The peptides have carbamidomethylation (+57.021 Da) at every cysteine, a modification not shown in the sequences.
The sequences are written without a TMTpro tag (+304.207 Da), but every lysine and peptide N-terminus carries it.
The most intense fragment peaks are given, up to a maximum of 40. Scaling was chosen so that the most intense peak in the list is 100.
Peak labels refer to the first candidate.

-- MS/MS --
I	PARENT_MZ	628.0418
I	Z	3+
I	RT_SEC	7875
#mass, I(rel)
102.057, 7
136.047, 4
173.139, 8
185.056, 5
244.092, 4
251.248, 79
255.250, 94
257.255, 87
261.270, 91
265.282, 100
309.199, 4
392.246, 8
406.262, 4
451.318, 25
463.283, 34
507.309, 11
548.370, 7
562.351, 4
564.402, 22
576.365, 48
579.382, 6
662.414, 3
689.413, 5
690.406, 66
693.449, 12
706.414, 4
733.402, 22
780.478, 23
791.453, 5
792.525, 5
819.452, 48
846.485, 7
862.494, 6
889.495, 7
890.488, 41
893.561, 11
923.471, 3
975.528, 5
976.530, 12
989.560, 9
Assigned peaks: 451.318 (y1) | 564.402 (y2) | 693.449 (y3) | 780.478 (y4) | 893.561 (y5) | 392.246 (b1) | 463.283 (b2) | 576.365 (b3) | 690.406 (b4) | 819.452 (b5) | 890.488 (b6) | 989.560 (b7) | 548.370 (a3) | 662.414 (a4) | 791.453 (a5) | 862.494 (a6)
Leading candidate: SALNEAVLSELK
Confidence in the match: 99%
PTMs: only the fixed ones
Formula: C71[13C]14H146N16[15N]4O26
Monoisotopic mass: 1881.1068 Da
Precursor mass error: -1.7 ppm
Intensity explained: 39%
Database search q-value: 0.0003
Order taken from the database: none

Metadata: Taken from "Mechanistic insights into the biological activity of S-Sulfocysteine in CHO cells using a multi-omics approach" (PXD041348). The biological source of the sample is Cricetulus griseus. Proteolysis was carried out with trypsin. Which instrument? timsTOF Pro.